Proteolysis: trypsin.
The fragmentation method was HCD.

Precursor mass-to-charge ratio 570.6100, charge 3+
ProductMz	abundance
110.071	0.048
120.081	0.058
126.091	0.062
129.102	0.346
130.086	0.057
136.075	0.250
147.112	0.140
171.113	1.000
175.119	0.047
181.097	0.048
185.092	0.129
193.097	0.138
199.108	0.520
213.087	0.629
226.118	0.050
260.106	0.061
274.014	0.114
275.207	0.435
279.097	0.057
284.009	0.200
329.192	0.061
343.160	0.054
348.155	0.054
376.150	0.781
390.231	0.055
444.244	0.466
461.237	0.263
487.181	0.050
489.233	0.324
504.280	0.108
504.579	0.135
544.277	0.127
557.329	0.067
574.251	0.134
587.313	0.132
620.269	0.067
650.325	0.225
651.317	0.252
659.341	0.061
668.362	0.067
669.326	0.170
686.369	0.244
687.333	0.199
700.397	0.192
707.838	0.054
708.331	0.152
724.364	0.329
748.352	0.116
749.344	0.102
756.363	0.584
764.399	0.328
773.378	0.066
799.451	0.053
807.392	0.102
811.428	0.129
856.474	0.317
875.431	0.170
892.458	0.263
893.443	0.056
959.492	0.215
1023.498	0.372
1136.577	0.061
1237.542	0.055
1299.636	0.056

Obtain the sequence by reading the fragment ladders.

In neutral form, the 3+ precursor at m/z 570.6100 has a mass of 1708.808 Da.

Reading the y ions from the C-terminus, with water plus a proton (19.018) as the start:
y1 147.112: +128.094 = K
y2 275.207: +128.095 = K
y3 390.231: +115.024 = D
y4 504.280: +114.049 = N
y5 651.317: +147.037 = M(+15.99)
y6 764.399: +113.082 = L/I
y7 892.458: +128.059 = Q
y8 1023.498: +131.040 = M
y9 1136.577: +113.079 = L/I
y10 1299.636: +163.059 = Y
Final y -> MH+: 410.18 = residues not identified by this step

Stepping through the b ions from the N-terminus, beginning from a proton (1.007):
b2 199.108: +198.101 = possibly P + T
b? 574.251: +375.143 = residues not identified by this step
b? 687.333: +113.082 = L/I

From b 199.108, y 1299.636 and the neutral mass: 212.08 = possibly D + P

Result: [198.101][212.08]YLMQLM[Oxidation]NDKK, incomplete where a mass is shown. I and L are not distinguished.

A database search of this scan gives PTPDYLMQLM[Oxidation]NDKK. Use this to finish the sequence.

- PT: calculated 198.100, observed 198.101
- PD: calculated 212.080, observed 212.08
Peptide mass: 1708.816 Da (calculated).

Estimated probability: 0.90
Fragment assignments:
129.102 y1-H2O+
130.086 y1-NH3+
136.075 immonium Y
147.112 y1+
171.113 a2+
181.097 b2-H2O+
185.092 internal PD-CO
199.108 b2+
213.087 internal PD
260.106 internal MQ
275.207 y2+
279.097 internal DY
376.150 internal PDY
390.231 y3+
489.233 internal PDYL
504.280 y4+
504.579 y12+++
574.251 b5+
587.313 y5-CH4SO+
650.325 y10++
651.317 y5+
659.341 a6+
669.326 b6-H2O+
687.333 b6+
700.397 y6-CH4SO+
707.838 y11++
724.364 y12-CH4SO++
756.363 y12++
764.399 y6+
875.431 y7-NH3+
892.458 y7+
959.492 y8-CH4SO+
1023.498 y8+
1136.577 y9+
1299.636 y10+